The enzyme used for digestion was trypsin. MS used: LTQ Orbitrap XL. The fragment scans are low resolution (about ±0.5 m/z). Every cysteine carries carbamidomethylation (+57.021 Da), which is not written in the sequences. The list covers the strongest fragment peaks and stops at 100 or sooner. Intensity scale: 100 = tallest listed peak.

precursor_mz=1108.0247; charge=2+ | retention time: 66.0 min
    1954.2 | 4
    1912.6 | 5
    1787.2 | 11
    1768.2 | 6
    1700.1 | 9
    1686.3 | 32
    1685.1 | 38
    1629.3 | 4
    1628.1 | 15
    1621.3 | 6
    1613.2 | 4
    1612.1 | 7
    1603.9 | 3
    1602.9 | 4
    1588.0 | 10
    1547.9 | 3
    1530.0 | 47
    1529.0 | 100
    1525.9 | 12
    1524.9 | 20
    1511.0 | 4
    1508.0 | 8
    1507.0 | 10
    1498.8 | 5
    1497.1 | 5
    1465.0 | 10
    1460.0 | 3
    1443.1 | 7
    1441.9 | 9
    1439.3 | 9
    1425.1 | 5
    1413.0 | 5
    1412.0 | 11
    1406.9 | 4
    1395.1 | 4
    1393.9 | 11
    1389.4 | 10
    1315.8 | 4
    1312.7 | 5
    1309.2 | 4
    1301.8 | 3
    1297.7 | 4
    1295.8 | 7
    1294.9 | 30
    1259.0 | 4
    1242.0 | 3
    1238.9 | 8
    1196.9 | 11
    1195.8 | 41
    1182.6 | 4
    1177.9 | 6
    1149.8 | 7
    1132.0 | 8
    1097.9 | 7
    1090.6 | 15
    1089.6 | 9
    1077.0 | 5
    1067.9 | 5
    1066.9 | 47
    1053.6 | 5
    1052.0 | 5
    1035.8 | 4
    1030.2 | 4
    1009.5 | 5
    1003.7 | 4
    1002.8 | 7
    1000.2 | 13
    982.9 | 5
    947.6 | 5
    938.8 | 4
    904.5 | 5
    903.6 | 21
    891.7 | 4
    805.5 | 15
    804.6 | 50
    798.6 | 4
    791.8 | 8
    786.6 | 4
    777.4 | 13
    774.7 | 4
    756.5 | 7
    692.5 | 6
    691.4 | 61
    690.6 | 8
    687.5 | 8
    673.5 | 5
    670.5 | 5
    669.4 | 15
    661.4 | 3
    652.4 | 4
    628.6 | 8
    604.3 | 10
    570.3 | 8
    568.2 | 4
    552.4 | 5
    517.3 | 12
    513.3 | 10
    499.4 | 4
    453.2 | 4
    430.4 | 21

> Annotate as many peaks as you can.
430.4 (y4); 517.3 (y5); 604.3 (y6); 691.4 (y7); 804.6 (y8); 1066.9 (y10); 1195.8 (y11); 1294.9 (y12); 1441.9 (y13); 1529.0 (y14); 1628.1 (y15); 1685.1 (y16); 1000.2 (y20²⁺); 687.5 (b8); 774.7 (b9); 1149.8 (b12); 1312.7 (b13); 1412.0 (b14); 1524.9 (b15); 1612.1 (b16); 1954.2 (b20); 499.4 (y5-H2O); 673.5 (y7-H2O); 786.6 (y8-H2O); 1177.9 (y11-H2O); 1511.0 (y14-H2O); 513.3 (b6-H2O); 570.3 (b7-H2O); 669.4 (b8-H2O); 756.5 (b9-H2O); 1002.8 (b11-H2O); 1393.9 (b14-H2O); 1507.0 (b15-H2O); 903.6 (y9 or b10-H2O); 670.5 (b8-H2O 13C); 692.5 (y7 13C); 805.5 (y8 13C); 1003.7 (b11-H2O 13C); 1067.9 (y10 13C); 1196.9 (y11 13C); 1295.8 (y12 13C); 1413.0 (b14 13C); 1508.0 (b15-H2O 13C); 1525.9 (b15 13C); 1530.0 (y14 13C); 1613.2 (b16 13C); 1686.3 (y16 13C)

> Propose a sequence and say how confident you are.
SESGGLGVSM[Oxidation]VEYVLSSSPADK - 0.99